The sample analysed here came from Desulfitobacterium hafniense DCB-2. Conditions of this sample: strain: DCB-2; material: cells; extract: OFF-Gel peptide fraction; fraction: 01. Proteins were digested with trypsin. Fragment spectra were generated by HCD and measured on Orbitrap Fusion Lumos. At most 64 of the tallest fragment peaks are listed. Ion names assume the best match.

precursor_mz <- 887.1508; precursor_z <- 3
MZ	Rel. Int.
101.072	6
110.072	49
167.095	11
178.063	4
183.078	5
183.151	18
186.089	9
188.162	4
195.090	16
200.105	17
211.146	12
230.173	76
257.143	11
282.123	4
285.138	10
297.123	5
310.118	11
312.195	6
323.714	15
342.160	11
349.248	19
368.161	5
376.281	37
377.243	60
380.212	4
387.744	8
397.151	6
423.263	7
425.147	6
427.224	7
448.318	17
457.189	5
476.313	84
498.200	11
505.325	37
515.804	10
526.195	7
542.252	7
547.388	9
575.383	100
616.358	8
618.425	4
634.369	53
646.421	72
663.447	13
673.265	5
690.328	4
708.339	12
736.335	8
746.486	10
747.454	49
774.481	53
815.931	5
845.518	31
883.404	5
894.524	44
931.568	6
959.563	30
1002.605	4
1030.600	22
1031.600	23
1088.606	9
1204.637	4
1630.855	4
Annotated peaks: 101.072 [imm Q], 110.072 [imm H], 167.095 [GH-CO internal], 183.151 [PL-CO internal], 186.089 [AN internal], 195.090 [GH internal], 200.105 [AQ internal], 211.146 [PL internal], 230.173 [tag ion], 257.143 [HF-CO internal], 285.138 [HF internal], 310.118 [DGH internal], 312.195 [PLT internal], 342.160 [GHF internal], 349.248 [a1], 376.281 [y1], 377.243 [b1], 425.147 [DDGH internal], 427.224 [PLTD internal], 448.318 [a2], 457.189 [DGHF internal], 476.313 [b2], 505.325 [y2], 542.252 [PLTDD internal], 547.388 [a3], 575.383 [b3], 616.358 [y3-H2O], 618.425 [a4], 634.369 [y3], 646.421 [b4], 746.486 [a5], 747.454 [y4], 774.481 [b5], 845.518 [b6], 894.524 [y5], 931.568 [a7], 959.563 [b7], 1002.605 [a8], 1030.600 [b8], 1031.600 [b8 iso1], 1088.606 [y7]
Proposed sequence: [TMT6plex]-FVVAQANAPLTDDGHFIEEK[TMT6plex]
P(correct): 99%
Modified residues: a TMT 6/10/11-plex tag on the N-terminus and a TMT 6/10/11-plex tag on K20
Chemical formula: C115[13C]8H189N27[15N]2O36
Monoisotopic mass: 2658.4059 Da
Backbone bonds with an ion: 14 of 19
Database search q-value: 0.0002
Measured neutral mass: 2658.431 Da
Order not fixed by the main ion series: P9-D13, G14-H15